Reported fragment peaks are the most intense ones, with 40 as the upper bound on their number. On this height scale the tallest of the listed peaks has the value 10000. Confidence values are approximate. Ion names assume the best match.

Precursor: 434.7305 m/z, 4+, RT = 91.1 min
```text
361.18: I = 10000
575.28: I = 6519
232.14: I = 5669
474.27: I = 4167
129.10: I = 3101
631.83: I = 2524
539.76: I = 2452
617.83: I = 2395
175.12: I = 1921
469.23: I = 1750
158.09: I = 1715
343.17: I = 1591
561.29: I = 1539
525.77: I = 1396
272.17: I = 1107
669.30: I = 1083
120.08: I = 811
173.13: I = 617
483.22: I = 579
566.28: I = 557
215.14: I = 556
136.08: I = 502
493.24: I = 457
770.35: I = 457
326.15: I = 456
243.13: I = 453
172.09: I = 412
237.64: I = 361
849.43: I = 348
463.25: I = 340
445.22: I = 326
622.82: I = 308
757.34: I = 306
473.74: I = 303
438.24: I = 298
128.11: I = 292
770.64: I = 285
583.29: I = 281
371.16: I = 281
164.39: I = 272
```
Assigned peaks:
m/z 158.09: y1-NH3
m/z 172.09: y3-H2O^2
m/z 175.12: y1
m/z 215.14: internal LE-CO
m/z 232.14: y2
m/z 237.64: y4^2
m/z 243.13: internal LE
m/z 343.17: y3-H2O
m/z 361.18: y3
m/z 474.27: y4
m/z 483.22: b9^2
m/z 539.76: b10^2
m/z 566.28: b11-H2O^2
m/z 575.28: b11^2
m/z 622.82: b12-H2O^2
m/z 631.83: b12^2
Candidates:
#1 LKGNTGENLLALLEGR and a calcium ion in place of two protons (+37.947 Da), position not fixed by the fragments (90%)
Organism: Escherichia coli
Observed mass: 1734.893 Da

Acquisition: The sample was taken from Escherichia coli. Benchmark for protein-based stable isotope probing (Protein-SIP) algorithms. Escherichia coli was grown to near-complete labeling on M9 glucose in which 1% or 10% of the glucose was single-carbon (13C2) or fully labeled (13C1-6) 13C glucose, in triplicate cultures. Labeled cells were then mixed with unlabeled cells at fixed ratios (50% to 99% unlabeled) to test quantification of partial labeling. Recorded for this sample: strain: K-12; material: cell pellet; medium: M9 minimal medium with glucose. The peptides come from proteins digested with trypsin. Tandem mass spectra were obtained on Q Exactive Plus by means of HCD fragmentation.